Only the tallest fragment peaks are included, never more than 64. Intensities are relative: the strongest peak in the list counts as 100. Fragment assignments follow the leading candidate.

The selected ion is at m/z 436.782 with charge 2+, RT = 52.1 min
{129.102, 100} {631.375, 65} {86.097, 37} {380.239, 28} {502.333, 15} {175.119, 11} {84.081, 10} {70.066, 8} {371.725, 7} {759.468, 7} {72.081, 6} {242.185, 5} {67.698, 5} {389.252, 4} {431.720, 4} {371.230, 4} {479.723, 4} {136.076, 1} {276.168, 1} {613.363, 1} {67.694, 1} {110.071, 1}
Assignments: y(1) (175.119) | y(2) (276.168) | y(3) (389.252) | y(4) (502.333) | y(5) (631.375) | y(6) (759.468) | y(6)^2+ (380.239) | b(2) (242.185) | b(3) (371.230) | y(5)-18 (613.363) | y(6)-17^2+ (371.725) | immonium K-17 (84.081) | immonium L/I (86.097)
Potential peptides: {"IKELITR": "near certain, 99%"}
PTMs: none; Chemical formula: C39H73N11O11; Share of listed intensity explained: 60%; Bond coverage: 6 of 6; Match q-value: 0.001; Protein match: RNA polymerase sigma factor RpoD (rpoD, P52327); Species: Pseudomonas putida; Neutral mass: 871.549 Da

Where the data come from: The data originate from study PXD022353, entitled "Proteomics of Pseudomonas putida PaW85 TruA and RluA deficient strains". The sample was sourced from Pseudomonas putida KT2440. Peptides were generated by digestion with trypsin. Mass spectrometer used: LTQ Orbitrap XL.